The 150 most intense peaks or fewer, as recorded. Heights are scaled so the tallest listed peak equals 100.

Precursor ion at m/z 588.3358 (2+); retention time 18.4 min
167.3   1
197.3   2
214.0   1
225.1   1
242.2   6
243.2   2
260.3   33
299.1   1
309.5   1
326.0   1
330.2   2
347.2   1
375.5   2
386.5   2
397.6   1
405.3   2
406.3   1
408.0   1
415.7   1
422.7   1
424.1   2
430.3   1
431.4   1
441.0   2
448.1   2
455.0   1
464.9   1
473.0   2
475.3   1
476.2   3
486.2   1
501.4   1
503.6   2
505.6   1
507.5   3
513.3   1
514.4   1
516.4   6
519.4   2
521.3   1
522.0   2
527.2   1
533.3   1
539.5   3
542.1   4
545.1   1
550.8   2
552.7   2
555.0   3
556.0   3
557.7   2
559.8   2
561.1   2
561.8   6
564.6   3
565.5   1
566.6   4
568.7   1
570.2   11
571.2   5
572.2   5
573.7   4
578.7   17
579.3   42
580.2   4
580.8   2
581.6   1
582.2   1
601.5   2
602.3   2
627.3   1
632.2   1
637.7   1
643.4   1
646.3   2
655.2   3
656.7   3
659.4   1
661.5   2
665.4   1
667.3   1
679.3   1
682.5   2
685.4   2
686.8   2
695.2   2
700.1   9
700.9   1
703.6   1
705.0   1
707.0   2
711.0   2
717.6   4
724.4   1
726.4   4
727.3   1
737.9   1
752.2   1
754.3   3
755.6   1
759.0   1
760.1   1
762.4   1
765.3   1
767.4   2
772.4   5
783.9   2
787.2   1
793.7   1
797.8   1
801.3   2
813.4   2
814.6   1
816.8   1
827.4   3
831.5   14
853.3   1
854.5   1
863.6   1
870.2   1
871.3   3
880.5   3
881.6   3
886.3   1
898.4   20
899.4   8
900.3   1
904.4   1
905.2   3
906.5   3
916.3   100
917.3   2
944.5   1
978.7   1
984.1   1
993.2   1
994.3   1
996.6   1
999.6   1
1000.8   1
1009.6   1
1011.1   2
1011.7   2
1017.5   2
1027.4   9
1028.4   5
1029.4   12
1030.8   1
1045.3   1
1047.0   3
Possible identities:
* GSSINKITDIK (0.99)
PTMs: none | Chemical formula: C50H90N14O18 | Theoretical neutral mass: 1174.6558 Da | Error: +1.1 ppm | Bonds covered: 7 of 10 | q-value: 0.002 | Protein's organism: Lactiplantibacillus plantarum | Neutral mass: 1174.657 Da | Order not shown by the fragments: S3-I4, N5-I7
Peak identities: y2 (260.3), y4 (476.2), y7 (831.5), y9++ (516.4), y10++ (559.8), b7 (700.1), b8 (801.3), b9 (916.3), b10 (1029.4), b6-NH3 (570.2), b7-H2O (682.5), b9-H2O (898.4), precursor-H2O++ (579.3), b9 isotope (917.3)

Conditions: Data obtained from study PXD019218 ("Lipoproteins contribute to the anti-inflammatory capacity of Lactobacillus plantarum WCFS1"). The biological source of the sample is Lactiplantibacillus plantarum WCFS1. Recorded for this sample: strain: WCFS1; material: culture supernatant proteins; medium: chemically defined medium; extract: TCA precipitation, SDS-PAGE gel slices; genotype: lgt deletion mutant; fraction: gel slice 5. The peptides come from proteins digested with trypsin. Instrument: LTQ Orbitrap, CID. Fragment masses are of low resolution, good to about 0.5 m/z.